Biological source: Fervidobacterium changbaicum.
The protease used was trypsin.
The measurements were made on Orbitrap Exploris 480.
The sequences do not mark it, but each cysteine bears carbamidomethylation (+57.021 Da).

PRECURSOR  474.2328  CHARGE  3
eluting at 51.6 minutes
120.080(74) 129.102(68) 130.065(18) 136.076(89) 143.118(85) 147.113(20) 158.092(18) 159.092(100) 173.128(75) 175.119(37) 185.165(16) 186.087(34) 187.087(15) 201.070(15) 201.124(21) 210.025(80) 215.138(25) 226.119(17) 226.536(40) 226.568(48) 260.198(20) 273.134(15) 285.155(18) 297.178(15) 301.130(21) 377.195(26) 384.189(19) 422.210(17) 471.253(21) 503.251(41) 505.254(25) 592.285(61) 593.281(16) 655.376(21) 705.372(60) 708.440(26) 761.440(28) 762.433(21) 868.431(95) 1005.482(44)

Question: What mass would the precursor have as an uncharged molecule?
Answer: 1419.677 Da, the result of (m/z minus 1.00728) times 3.

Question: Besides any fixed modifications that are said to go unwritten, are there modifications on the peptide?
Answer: No, none to report.

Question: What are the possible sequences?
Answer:
1. MNAVHYISQAMR (99%)

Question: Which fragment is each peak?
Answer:
y1 +R: 175.119
y3 +AM: 377.195
y4 +Q: 505.254
y5 +S: 592.285
y6 +I: 705.372
y7 +Y: 868.431
y8 +H: 1005.482
y8(2+): 503.251
y1-NH3: 158.092
internal-NAV: 285.155
internal-NAVH: 422.210
imm. Y: 136.076

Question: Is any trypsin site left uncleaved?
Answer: No missed cleavages.

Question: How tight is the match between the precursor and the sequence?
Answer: Taking 474.2323 as the calculated m/z, the error equals +1.0 ppm.

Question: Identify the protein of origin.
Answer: histidine kinase (CBS1_05110, A0ABX5QST4), residues 336 to 347.